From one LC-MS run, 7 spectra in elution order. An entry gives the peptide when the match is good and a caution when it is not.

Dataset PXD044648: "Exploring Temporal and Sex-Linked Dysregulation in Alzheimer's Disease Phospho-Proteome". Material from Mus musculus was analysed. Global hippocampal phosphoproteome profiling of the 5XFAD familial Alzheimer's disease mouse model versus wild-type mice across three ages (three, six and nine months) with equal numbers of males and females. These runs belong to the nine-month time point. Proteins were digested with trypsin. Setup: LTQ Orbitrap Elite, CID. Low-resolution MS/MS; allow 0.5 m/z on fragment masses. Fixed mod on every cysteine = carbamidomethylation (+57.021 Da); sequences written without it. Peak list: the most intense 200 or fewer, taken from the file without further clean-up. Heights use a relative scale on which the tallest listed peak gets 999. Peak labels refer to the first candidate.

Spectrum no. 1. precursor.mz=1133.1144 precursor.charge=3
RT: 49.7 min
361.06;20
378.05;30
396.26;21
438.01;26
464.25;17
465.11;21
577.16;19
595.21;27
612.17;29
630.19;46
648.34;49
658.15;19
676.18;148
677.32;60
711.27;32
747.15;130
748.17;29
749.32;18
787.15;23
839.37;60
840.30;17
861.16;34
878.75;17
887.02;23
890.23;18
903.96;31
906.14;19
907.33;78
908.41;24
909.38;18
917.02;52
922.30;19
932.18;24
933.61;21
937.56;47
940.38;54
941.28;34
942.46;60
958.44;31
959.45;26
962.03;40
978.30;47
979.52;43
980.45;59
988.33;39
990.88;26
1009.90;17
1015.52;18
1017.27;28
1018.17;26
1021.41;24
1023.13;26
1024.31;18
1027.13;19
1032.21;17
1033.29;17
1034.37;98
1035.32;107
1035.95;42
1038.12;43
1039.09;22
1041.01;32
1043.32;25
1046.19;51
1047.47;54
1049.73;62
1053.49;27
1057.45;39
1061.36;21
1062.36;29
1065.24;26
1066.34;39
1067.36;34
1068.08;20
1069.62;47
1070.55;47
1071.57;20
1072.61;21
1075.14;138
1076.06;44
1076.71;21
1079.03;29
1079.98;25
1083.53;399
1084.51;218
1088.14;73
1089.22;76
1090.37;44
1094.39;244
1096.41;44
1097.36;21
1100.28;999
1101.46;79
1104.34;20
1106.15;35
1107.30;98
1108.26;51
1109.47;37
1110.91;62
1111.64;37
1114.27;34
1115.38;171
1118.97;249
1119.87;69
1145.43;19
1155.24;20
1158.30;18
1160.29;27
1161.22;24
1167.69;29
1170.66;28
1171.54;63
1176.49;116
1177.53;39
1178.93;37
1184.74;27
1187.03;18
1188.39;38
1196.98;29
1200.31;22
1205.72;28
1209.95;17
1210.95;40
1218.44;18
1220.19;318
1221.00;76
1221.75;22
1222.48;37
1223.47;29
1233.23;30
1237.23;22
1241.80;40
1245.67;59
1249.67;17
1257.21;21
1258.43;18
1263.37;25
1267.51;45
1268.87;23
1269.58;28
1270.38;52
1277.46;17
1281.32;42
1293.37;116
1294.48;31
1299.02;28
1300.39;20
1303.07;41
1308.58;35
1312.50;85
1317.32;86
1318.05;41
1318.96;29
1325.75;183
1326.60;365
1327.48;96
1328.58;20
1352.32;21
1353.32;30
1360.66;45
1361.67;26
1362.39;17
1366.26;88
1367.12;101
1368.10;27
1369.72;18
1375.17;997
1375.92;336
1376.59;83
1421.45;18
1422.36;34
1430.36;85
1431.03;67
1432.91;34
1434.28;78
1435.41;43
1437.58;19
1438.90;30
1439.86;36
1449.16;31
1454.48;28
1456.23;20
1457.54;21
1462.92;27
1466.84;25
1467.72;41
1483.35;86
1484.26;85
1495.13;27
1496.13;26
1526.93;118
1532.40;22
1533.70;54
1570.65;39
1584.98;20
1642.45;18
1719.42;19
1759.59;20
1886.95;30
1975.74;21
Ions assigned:
676.18 → y6
677.32 → y6 isotope
747.15 → y7
748.17 → y7 isotope
907.33 → y8
908.41 → y8 isotope
978.30 → y9
1096.41 → b22-H3PO4²⁺
1100.28 → precursor-H3PO4³⁺
1107.30 → y10
1108.26 → y10 isotope
1118.97 → y20²⁺
1160.29 → b12
1161.22 → b12 isotope
1176.49 → y21²⁺
1220.19 → y22²⁺
1222.48 → y11
1223.47 → y11 isotope
1293.37 → y12
1294.48 → y12 isotope
1312.50 → b26-H3PO4²⁺
1317.32 → y24-H2O²⁺ or b25-NH3²⁺
1325.75 → b25²⁺ or y25-H3PO4²⁺
1326.60 → y24²⁺
1366.26 → y25-H2O²⁺ or y25-NH3²⁺
1375.17 → y25²⁺
1430.36 → y26-H2O²⁺
1483.35 → y27²⁺
1526.93 → y28²⁺
Top candidate: EGASSSEPNVSDYNS[Phospho]DNAAKADEACAPDTESK isolated at M+1
Match probability: 0.70
Close rivals: EGASSSEPNVSDYN[Deamidated]S[Phospho]DNAAKADEACAPDTESK (0.15); EGASSSEPNVSDY[Phospho]NSDNAAKADEACAPDTESK isolated at M+1 (0.10)

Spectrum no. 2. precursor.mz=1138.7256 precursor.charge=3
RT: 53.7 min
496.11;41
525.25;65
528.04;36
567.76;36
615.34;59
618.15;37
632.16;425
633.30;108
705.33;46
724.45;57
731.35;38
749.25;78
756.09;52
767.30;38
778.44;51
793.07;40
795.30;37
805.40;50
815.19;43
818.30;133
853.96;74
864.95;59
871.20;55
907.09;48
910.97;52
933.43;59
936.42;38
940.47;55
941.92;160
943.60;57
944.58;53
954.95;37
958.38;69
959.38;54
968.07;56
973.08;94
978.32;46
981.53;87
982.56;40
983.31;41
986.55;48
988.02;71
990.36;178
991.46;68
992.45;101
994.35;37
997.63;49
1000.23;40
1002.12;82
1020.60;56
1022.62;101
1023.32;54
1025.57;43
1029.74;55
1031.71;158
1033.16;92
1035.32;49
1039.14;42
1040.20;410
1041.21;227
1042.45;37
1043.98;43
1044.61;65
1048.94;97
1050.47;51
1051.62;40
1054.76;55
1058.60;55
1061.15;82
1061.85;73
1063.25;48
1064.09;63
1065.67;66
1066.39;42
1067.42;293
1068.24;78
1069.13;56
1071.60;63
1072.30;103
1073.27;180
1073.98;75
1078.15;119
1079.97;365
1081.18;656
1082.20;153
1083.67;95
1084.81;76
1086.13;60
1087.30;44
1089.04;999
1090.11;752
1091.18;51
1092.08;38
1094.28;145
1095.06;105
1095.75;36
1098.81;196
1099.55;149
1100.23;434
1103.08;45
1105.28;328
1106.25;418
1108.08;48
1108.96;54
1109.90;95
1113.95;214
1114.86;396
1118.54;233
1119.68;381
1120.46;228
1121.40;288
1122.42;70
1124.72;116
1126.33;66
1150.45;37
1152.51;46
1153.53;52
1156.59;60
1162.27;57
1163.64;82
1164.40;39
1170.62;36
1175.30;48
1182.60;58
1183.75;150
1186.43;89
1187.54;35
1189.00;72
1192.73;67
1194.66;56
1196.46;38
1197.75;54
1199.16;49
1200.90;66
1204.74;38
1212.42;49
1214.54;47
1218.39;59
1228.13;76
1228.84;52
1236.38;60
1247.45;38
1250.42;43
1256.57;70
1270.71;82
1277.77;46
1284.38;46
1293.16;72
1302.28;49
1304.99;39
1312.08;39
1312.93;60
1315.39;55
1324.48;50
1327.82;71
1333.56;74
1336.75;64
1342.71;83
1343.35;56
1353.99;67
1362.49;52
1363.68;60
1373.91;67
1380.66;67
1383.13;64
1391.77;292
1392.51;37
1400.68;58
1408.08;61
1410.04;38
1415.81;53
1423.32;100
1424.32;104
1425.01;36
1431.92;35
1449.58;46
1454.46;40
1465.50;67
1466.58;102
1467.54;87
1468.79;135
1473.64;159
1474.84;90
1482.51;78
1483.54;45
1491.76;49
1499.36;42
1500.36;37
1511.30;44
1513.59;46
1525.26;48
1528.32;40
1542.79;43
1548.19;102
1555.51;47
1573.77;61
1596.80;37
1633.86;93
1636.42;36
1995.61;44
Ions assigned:
632.16 → y6
633.30 → y6 isotope
818.30 → y8 or y15²⁺
933.43 → y9
958.38 → b9
959.38 → b9 isotope
990.36 → y10
991.46 → y10 isotope
1083.67 → b18²⁺
1098.81 → b19-H3PO4²⁺
1119.68 → y11
1163.64 → b20-H3PO4²⁺ or y20²⁺
1186.43 → b11
1187.54 → b11 isotope
1315.39 → b12
1342.71 → b24-H3PO4²⁺
1391.77 → b24²⁺
1423.32 → y25²⁺
1482.51 → b13
1548.19 → b27²⁺
Top candidate: AMDYSSSSEEVES[Phospho]S[Phospho]EEEEEEGDGEPSEGSR isolated at M+1
Match probability: 0.65

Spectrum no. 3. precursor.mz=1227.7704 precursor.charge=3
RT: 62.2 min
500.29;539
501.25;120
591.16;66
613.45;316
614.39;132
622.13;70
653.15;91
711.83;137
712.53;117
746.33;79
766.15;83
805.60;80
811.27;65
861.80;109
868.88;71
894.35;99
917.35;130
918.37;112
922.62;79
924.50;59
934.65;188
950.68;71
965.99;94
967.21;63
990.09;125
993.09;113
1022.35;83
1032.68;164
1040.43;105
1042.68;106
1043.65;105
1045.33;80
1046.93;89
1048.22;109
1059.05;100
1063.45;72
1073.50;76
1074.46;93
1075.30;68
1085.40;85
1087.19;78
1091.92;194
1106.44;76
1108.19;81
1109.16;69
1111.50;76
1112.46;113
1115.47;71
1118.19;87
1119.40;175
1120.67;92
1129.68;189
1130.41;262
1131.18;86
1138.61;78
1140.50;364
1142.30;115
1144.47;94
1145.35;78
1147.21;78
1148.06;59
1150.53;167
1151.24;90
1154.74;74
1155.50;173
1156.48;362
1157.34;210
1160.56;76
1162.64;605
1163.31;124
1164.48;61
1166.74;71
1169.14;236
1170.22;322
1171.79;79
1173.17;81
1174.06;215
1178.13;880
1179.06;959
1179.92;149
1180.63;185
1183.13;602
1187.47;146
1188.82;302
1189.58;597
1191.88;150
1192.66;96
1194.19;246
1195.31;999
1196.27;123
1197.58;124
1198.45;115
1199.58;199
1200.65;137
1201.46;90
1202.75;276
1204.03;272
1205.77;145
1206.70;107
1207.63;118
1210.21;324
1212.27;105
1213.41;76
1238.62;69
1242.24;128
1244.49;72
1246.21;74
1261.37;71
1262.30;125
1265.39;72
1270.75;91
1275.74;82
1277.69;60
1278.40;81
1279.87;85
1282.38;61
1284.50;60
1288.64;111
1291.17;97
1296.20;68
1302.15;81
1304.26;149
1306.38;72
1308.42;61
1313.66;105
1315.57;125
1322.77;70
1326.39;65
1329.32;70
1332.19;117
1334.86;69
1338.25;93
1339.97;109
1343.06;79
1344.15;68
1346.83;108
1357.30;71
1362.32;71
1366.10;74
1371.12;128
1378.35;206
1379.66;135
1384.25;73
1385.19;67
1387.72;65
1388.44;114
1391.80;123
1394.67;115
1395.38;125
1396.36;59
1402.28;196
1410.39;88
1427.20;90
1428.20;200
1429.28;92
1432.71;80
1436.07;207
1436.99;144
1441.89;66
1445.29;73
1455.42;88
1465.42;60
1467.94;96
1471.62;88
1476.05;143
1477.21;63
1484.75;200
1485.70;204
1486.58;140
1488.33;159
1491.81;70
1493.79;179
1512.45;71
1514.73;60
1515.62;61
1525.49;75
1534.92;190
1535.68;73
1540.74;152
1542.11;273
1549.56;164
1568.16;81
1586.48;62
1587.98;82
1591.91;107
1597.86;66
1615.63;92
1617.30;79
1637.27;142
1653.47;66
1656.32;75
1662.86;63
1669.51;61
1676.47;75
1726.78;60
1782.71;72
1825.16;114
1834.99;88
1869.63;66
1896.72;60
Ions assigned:
500.29 → y4
501.25 → y4 isotope
613.45 → y5
614.39 → y5 isotope
712.53 → y6
746.33 → y13-H3PO4²⁺
1032.68 → y17²⁺
1046.93 → b17²⁺
1130.41 → b18²⁺
1140.50 → y19²⁺
1142.30 → b9
1180.63 → y10-H2O
1195.31 → precursor-H3PO4³⁺
1238.62 → y11-NH3
1242.24 → b20²⁺
1270.75 → y21²⁺
1402.28 → b11
1436.07 → b23²⁺
1485.70 → b24²⁺
1534.92 → b25²⁺
1540.74 → y25²⁺
Top candidate: EVEEDS[Phospho]EDEEMSEDEDDS[Phospho]S[Phospho]GEEEVVIPQKK
Match probability: 0.60
Close rivals: EVEEDS[Phospho]EDEEMS[Phospho]EDEDDSS[Phospho]GEEEVVIPQKK (0.20); EVEEDS[Phospho]EDEEMS[Phospho]EDEDDS[Phospho]SGEEEVVIPQKK (0.05)
Localization is not certain.

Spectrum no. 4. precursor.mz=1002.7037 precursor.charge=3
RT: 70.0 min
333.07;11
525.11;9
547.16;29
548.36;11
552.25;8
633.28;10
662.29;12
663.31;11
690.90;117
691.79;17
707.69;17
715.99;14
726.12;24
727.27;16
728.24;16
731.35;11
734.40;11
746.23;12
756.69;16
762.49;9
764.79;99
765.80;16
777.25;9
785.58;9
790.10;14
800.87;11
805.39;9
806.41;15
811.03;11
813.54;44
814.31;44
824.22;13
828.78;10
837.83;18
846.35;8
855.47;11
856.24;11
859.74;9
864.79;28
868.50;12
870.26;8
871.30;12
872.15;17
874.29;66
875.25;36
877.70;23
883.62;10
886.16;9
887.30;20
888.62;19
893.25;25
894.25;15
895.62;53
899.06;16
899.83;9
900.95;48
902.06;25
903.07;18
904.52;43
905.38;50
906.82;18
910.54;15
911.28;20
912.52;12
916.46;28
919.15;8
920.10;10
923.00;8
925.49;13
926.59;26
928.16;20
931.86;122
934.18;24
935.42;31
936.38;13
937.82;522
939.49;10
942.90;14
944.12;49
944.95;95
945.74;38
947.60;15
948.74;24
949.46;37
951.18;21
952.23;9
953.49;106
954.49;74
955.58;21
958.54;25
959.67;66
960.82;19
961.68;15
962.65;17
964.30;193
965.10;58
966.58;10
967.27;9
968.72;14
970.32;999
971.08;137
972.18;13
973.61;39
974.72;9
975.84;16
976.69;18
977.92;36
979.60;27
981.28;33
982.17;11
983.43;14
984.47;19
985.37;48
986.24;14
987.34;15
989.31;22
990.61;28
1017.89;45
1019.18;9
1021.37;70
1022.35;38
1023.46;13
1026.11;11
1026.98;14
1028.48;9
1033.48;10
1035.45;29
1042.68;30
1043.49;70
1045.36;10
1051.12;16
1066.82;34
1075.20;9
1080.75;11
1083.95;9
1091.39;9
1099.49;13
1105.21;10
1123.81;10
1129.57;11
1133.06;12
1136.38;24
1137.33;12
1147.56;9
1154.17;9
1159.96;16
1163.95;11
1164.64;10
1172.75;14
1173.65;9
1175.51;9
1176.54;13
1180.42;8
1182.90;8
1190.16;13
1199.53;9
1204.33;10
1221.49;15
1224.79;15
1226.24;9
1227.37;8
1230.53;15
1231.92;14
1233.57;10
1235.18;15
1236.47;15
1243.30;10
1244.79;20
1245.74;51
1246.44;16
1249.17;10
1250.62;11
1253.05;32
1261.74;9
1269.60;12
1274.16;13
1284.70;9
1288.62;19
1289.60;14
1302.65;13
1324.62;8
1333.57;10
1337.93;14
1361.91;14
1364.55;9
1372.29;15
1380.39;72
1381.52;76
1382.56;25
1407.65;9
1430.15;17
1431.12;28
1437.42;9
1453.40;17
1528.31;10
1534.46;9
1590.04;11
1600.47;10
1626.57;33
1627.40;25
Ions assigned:
547.16 → y5
690.90 → y12²⁺
764.79 → b14-H3PO4²⁺
874.29 → y8
875.25 → y8 isotope
893.25 → y16-H3PO4²⁺
911.28 → b9-H3PO4
944.12 → b17-H3PO4²⁺
953.49 → y25³⁺
970.32 → precursor-H3PO4³⁺
1017.89 → b18-H3PO4²⁺
1021.37 → y9
1022.35 → y9 isotope
1136.38 → y10
1137.33 → y10 isotope
1253.05 → y22-H3PO4²⁺
1380.39 → y12
1626.57 → b14
1627.40 → b14 isotope
Top candidate: M[Oxidation]GQAGS[Phospho]T[Phospho]ISNS[Phospho]HAQPFDFPDDSQNAK
Match probability: 0.35
Close rivals: M[Oxidation]GQAGS[Phospho]TIS[Phospho]NS[Phospho]HAQPFDFPDDSQNAK (0.25); M[Oxidation]GQAGS[Phospho]T[Phospho]IS[Phospho]NSHAQPFDFPDDSQNAK (0.15); M[Oxidation]GQAGST[Phospho]IS[Phospho]NS[Phospho]HAQPFDFPDDSQNAK (0.10)
Localization is not certain.

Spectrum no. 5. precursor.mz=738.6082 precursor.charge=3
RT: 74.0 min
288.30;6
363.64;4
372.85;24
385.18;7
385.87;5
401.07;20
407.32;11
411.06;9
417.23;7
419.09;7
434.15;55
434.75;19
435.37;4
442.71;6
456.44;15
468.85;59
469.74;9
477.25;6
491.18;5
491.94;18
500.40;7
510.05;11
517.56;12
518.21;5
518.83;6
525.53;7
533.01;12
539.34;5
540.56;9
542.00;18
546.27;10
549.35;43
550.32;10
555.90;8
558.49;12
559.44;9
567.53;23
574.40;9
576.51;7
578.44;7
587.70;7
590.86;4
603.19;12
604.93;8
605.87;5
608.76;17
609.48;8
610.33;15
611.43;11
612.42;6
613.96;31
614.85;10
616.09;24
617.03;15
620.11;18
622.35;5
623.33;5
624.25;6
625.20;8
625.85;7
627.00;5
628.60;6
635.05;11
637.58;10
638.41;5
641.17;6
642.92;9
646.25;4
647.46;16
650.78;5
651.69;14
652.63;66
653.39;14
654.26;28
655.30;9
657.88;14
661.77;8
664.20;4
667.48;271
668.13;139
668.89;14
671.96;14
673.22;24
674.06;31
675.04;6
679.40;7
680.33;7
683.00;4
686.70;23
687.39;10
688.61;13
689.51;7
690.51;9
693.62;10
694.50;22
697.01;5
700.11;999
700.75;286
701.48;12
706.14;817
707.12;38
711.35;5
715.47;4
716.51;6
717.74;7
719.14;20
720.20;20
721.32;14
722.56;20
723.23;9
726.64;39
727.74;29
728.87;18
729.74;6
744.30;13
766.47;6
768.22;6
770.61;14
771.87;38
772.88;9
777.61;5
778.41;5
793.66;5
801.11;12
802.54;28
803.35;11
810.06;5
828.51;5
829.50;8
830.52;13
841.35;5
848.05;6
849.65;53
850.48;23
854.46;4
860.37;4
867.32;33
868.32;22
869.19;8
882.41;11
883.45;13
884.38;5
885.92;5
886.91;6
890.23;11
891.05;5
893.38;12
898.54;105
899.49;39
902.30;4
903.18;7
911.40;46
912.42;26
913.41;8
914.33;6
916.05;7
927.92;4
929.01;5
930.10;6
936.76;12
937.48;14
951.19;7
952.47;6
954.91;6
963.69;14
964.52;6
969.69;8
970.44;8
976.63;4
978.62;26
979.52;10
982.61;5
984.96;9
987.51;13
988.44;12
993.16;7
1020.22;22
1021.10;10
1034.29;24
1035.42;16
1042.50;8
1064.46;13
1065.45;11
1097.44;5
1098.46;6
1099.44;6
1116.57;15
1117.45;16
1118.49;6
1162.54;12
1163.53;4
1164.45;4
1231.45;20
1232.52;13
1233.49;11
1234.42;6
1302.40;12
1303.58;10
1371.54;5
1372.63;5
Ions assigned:
434.15 → y7²⁺
468.85 → y8-H3PO4²⁺
654.26 → b5-H2O
655.30 → b5-H2O isotope
673.22 → y5
706.14 → precursor-H3PO4³⁺
867.32 → y7
868.32 → y7 isotope
898.54 → y14²⁺
978.62 → y15²⁺
Top candidate: EECPRPMS[Phospho]IS[Phospho]PPDFS[Phospho]PK
Match probability: 0.95

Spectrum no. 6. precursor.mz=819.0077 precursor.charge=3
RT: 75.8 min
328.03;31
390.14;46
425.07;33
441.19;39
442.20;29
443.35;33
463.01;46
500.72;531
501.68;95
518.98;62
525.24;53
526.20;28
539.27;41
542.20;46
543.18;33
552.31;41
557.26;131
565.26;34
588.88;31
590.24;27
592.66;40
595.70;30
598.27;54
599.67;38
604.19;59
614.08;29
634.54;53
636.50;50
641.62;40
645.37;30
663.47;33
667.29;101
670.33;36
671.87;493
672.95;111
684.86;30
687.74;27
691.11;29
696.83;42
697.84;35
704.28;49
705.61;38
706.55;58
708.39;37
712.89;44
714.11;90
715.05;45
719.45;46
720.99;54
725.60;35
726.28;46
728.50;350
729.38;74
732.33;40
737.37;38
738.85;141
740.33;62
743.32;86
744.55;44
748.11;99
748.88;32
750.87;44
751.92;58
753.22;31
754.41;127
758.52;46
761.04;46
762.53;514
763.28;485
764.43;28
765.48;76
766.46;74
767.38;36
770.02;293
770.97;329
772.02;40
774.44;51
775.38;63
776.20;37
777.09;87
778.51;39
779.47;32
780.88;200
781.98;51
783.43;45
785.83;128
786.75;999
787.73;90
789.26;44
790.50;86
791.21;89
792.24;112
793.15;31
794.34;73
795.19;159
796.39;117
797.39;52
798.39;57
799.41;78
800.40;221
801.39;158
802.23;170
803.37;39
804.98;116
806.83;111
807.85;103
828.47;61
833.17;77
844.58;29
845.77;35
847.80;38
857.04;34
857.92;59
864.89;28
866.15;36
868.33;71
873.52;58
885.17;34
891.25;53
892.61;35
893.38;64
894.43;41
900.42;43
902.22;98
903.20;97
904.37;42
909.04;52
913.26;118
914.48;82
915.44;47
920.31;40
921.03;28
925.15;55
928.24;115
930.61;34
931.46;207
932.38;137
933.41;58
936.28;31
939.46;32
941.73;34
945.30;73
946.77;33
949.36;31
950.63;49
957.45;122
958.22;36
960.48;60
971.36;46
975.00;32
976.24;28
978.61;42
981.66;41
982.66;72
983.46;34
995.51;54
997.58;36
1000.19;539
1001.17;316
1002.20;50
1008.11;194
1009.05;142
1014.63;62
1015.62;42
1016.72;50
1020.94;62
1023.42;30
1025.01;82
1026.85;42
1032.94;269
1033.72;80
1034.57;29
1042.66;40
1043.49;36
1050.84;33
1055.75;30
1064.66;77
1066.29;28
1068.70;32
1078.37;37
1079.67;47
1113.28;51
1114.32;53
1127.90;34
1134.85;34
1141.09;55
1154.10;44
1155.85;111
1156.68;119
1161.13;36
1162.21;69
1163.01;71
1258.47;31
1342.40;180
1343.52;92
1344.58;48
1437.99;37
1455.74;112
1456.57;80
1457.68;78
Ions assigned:
441.19 → b4
500.72 → y8²⁺
542.20 → b5
557.26 → y9²⁺
671.87 → b12²⁺
714.11 → y12²⁺ or y13-H3PO4²⁺
728.50 → b13²⁺
762.53 → y13²⁺
777.09 → b14²⁺
786.75 → precursor-H3PO4³⁺
800.40 → b7
902.22 → y8-H3PO4
931.46 → b8
932.38 → b8 isotope
957.45 → y16²⁺
1000.19 → y8
1001.17 → y8 isotope
1008.11 → y17²⁺
1113.28 → y9
1342.40 → b12
1343.52 → b12 isotope
1455.74 → b13
1456.57 → b13 isotope
Top candidate: VDIITEEMPENALPS[Phospho]DEDDKD
Match probability: 0.90

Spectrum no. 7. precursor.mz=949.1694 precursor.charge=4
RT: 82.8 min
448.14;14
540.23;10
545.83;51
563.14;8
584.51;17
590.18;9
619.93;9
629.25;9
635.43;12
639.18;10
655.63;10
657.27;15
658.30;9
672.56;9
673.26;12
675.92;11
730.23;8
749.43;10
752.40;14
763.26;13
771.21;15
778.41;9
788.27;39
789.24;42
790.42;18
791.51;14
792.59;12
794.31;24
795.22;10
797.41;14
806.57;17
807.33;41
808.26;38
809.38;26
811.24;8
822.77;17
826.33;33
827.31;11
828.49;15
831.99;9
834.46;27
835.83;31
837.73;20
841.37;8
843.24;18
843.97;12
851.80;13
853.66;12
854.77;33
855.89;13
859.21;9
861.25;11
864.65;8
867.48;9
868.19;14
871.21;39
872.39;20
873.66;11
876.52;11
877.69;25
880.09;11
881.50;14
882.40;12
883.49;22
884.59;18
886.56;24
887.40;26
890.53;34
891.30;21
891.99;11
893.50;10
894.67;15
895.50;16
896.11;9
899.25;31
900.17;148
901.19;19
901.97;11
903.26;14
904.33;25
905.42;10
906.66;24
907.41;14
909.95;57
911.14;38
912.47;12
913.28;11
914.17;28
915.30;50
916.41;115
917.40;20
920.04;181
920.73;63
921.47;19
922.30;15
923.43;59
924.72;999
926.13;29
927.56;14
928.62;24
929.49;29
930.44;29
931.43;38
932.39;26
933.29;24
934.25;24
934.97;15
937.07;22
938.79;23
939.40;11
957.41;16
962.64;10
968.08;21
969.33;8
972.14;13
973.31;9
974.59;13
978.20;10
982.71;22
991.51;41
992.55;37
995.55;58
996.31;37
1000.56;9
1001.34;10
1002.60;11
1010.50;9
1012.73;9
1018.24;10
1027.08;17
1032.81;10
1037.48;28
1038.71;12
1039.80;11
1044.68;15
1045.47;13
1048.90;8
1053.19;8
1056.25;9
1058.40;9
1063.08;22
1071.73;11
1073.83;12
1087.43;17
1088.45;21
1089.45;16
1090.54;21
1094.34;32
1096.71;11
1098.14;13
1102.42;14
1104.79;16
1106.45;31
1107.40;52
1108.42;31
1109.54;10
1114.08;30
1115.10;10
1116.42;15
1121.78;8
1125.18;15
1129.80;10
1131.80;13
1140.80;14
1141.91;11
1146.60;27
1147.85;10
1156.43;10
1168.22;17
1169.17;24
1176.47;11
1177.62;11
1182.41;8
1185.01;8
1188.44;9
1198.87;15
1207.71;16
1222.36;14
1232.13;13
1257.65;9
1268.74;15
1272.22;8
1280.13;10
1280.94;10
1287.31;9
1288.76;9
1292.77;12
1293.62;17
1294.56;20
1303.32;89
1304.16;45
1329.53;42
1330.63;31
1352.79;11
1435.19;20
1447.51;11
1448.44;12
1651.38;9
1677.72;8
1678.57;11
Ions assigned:
826.33 → y8
827.31 → y8 isotope
914.17 → y18-H3PO4²⁺
920.04 → y28-H3PO4³⁺
924.72 → precursor-H3PO4⁴⁺
991.51 → y19²⁺
995.55 → b10
1090.54 → y10
1303.32 → b27-H3PO4²⁺
Top candidate: LLEPLDLSGGDEDEGEAAGGPRGDNAS[Phospho]PS[Phospho]PSGTPLVR isolated at M+1
Match probability: 0.30
Close rivals: LLEPLDLSGGDEDEGEAAGGPRGDNAS[Phospho]PSPSGT[Phospho]PLVR isolated at M+1 (0.20); SELTDSASVLDNFKFLESAAADVSDEDEDEDTDGR isolated at M+1 (0.05); LLEPLDLSGGDEDEGEAAGGPRGDNAS[Phospho]PSPS[Phospho]GTPLVR isolated at M+1 (0.05)